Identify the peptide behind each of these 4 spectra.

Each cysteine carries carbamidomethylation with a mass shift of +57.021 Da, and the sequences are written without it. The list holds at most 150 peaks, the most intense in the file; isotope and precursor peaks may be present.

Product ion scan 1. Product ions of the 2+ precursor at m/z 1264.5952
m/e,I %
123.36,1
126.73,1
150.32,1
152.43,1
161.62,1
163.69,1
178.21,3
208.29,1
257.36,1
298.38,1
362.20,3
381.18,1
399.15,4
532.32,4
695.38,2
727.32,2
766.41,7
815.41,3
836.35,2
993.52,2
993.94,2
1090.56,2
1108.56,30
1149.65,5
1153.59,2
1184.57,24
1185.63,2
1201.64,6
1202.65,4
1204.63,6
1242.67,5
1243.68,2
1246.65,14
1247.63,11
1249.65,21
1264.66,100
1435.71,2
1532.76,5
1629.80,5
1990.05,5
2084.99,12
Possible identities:
  GLSGEPGEDGPPGEPGESLAYGINTK	good, 90%
Formula: C108H166N28O42
Monoisotopic mass: 2527.1714 Da
Explained intensity: 23%
Protein: Collagen alpha-1(IV) chain (LOC113501211, A0A7E5WD26)
Protein's organism: Trichoplusia ni
Fragment assignments: {"362.20": "y_3", "381.18": "internal PPGE", "399.15": "internal PGED", "532.32": "y_5", "695.38": "y_6", "727.32": "b_8", "766.41": "y_7", "815.41": "y_16^2", "1249.65": "y_12", "1435.71": "y_14", "1532.76": "y_15", "1629.80": "y_16", "2084.99": "y_21"}

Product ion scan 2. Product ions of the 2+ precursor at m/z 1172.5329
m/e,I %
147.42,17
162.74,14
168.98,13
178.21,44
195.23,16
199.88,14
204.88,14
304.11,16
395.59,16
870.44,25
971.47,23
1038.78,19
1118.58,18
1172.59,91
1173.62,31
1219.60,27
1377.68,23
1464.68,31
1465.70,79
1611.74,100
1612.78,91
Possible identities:
  DSTDSNIFSSATFTHLEQSEK	good, 90%
Formula: C99H150N26O40
Monoisotopic mass: 2343.0503 Da
Explained intensity: 34%
Fragment assignments: {"304.11": "b_3", "870.44": "y_7", "971.47": "y_8", "1219.60": "y_10", "1377.68": "y_12", "1464.68": "y_13", "1611.74": "y_14"}

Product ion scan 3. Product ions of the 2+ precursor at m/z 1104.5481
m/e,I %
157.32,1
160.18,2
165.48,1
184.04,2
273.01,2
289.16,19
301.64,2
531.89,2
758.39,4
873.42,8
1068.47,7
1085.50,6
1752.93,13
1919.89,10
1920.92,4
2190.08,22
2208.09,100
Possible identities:
  ENPDTQLILVPDDRPTDNR	good, 90%
Formula: C92H150N28O35
Monoisotopic mass: 2207.0818 Da
Explained intensity: 76%
Protein: Arf-GAP with coiled-coil, ANK repeat and PH domain-containing protein 2 (LOC113498610, A0A7E5W1I1)
Protein's organism: Trichoplusia ni
Fragment assignments: {"289.16": "y_2", "758.39": "y_6", "873.42": "y_7", "1068.47": "y_9-17", "1085.50": "y_9", "1752.93": "y_15", "2208.09": "p"}

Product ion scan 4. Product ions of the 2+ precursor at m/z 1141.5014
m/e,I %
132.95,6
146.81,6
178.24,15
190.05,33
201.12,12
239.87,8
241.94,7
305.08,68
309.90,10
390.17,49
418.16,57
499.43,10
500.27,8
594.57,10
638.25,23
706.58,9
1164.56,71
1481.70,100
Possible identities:
  [Acetyl]-M[Oxidation]DIYGYPGYPYNQSDELAK	good, 90%
Formula: C103H144N22O35S
Monoisotopic mass: 2280.9885 Da
Explained intensity: 82%
Protein: Uncharacterized protein LOC113502796 (LOC113502796, A0A7E5WHY2)
Protein's organism: Trichoplusia ni
Fragment assignments: {"190.05": "b_1", "201.12": "y_2-17", "305.08": "b_2", "390.17": "a_3", "418.16": "b_3", "638.25": "b_5", "1164.56": "y_10", "1481.70": "y_13"}

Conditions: The study's record names Spodoptera frugiperda and Trichoplusia ni. Enzyme: trypsin. Fragments with a clear isotope pattern were recalculated as singly charged ions.